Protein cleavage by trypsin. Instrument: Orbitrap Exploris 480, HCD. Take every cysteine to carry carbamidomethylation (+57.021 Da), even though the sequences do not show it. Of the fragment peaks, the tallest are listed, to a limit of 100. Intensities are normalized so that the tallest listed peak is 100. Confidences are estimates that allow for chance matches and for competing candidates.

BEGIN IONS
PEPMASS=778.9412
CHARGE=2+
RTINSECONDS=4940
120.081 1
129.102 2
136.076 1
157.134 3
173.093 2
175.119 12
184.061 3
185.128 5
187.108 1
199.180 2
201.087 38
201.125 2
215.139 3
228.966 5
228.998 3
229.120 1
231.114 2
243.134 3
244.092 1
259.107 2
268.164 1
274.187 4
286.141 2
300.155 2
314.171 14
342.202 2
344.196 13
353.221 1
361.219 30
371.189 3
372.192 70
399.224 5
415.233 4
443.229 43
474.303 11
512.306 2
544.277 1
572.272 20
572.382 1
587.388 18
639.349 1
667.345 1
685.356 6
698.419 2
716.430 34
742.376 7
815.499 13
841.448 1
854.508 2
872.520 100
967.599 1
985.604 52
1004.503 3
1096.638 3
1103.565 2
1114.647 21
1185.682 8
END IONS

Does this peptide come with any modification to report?
Yes, the peptide is modified: cyclisation to pyroglutamate on the N-terminus.

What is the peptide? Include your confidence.
[-17.0265]-QFLAELGVELISVR [firm]

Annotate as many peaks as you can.
120.08 F immonium | 157.13 internal LA-CO | 173.09 internal AE-CO | 175.12 y1 | 185.13 internal LA | 187.11 internal SV | 201.09 internal AE | 201.13 internal IS | 215.14 internal EL-CO | 229.12 internal VE | 231.11 a2 | 243.13 internal EL | 259.11 b2 | 274.19 y2 | 286.14 internal GVE | 300.16 internal ELG | 314.17 internal LAE | 342.20 internal VEL | 344.20 a3 | 361.22 y3 | 372.19 b3 | 399.22 internal ELGV | 415.23 a4 | 443.23 b4 | 474.30 y4 | 544.28 a5 | 572.27 b5 | 587.39 y5 | 667.35 b6-H2O | 685.36 b6 | 698.42 y6-H2O | 716.43 y6 | 742.38 b7 | 815.50 y7 | 841.45 b8 | 854.51 y8-H2O | 872.52 y8 | 967.60 y9-H2O | 985.60 y9 | 1096.64 y10-H2O | 1114.65 y10 | 1185.68 y11

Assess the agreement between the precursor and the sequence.
Calculated m/z 778.9378 implies an error of +4.4 ppm.

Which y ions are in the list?
y1, y2, y3, y4, y5, y6, y7, y8, y9, y10 and y11.

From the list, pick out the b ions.
b2, b3, b4, b5, b6, b7 and b8.